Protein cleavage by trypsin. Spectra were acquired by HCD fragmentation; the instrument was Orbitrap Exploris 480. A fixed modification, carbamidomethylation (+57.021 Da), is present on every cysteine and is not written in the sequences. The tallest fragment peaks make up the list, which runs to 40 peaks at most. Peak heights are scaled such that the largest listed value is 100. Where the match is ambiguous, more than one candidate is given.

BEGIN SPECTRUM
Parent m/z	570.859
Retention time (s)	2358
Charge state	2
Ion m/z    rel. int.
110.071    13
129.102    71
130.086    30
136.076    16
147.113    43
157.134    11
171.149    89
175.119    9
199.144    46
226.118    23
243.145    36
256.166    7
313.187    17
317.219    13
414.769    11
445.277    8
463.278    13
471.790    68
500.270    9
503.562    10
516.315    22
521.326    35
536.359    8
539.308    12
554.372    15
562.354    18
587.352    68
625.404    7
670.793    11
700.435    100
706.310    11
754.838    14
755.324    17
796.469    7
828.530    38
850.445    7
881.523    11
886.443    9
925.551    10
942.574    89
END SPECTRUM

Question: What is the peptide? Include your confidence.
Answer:
1. VVNKLAAQGIK (confidence 0.99)

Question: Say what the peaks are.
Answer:
700.435	y7+
942.574	y9+
171.149	a2+
129.102	y1-H2O+
471.790	y9++
587.352	y6+
199.144	b2+
147.113	y1+
828.530	y8+
243.145	NK internal
521.326	y10++
130.086	y1-NH3+
516.315	y5+
313.187	b3+
554.372	b5+
463.278	y9-NH3++
317.219	y3+
414.769	y8++
881.523	b9+
925.551	y9-NH3+
445.277	y4+
536.359	b5-H2O+
256.166	LAA internal
625.404	b6+

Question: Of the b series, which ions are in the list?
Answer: b2, b3, b5, b6 and b9.

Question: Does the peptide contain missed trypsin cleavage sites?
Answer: 1, namely after K4.

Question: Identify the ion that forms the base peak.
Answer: m/z 700.435 is y7+: the last 7 residues (LAAQGIK), charge 1+.